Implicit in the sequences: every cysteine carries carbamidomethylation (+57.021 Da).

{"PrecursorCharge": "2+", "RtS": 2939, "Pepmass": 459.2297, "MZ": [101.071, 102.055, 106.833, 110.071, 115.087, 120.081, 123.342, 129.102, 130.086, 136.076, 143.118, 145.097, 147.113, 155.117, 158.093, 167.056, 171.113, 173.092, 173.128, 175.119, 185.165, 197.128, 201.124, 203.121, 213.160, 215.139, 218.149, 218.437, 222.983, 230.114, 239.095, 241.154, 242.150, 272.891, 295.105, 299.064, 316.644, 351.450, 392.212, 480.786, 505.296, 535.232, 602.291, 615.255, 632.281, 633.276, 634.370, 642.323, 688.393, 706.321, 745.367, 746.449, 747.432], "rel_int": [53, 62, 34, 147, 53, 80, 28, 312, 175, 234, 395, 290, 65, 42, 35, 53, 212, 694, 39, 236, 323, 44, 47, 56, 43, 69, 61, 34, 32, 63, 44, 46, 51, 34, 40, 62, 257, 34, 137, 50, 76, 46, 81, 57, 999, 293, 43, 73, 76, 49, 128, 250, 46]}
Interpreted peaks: 632.281 -> y5; 173.092 -> b2; 145.097 -> a2; 316.644 -> y5²⁺; 175.119 -> y1; 745.367 -> y6; 615.255 -> y5-NH3; 535.232 -> y4; 158.093 -> y1-NH3
Interpretation: TAIPNMDR
Est. probability: 0.50
Alternatives: TALPNMDR (0.50)

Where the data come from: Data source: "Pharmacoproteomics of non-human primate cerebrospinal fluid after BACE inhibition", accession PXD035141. The sample under study is from Macaca mulatta. Pharmacoproteomics of rhesus macaque cerebrospinal fluid after a single oral dose of the BACE inhibitor MBI-4 or vehicle, to find in vivo BACE1 substrates. CSF was sampled before dosing and at 12 and 24 h after dosing, with three animals per dose level. Sample details: material: cerebrospinal fluid. Protein digestion was performed with trypsin. The mass spectrometer used was Q Exactive, with HCD as the fragmentation method.